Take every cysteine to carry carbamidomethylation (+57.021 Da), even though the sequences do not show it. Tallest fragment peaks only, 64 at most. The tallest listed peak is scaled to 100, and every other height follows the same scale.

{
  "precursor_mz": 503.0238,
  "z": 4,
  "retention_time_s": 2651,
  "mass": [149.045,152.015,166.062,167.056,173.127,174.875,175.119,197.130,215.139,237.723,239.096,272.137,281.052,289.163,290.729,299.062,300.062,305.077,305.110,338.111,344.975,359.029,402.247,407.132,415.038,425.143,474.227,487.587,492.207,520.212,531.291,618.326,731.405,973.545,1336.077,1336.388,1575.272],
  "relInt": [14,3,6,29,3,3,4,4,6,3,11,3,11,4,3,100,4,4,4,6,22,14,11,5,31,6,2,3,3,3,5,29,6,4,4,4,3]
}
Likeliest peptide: [Formyl]-HGDSLKEIKIEISELNR
Chance of being right: 90%
Chemical formula: C86H145N25O30 | Precursor error: +3.6 ppm | Bonds covered: 10 of 16 | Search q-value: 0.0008 | Species: Homo sapiens | Neutral mass: 2008.066 Da | Order taken from the database: G2-D3, L5-K9, I10-E11
Peak assignments: 175.12 y1, 289.16 y2, 402.25 y3, 531.29 y4, 618.33 y5, 731.41 y6, 973.55 y8, 166.06 b1, 338.11 b3, 425.14 b4, 272.14 y2-NH3, 407.13 b4-H2O, 520.21 b5-H2O

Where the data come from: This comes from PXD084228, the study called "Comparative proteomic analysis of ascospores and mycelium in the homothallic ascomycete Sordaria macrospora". Taxonomy: Sordaria macrospora. Experimental condition: genotype: wild type; medium: SWG medium. The peptides come from proteins digested with trypsin. Acquired on Q Exactive HF with HCD.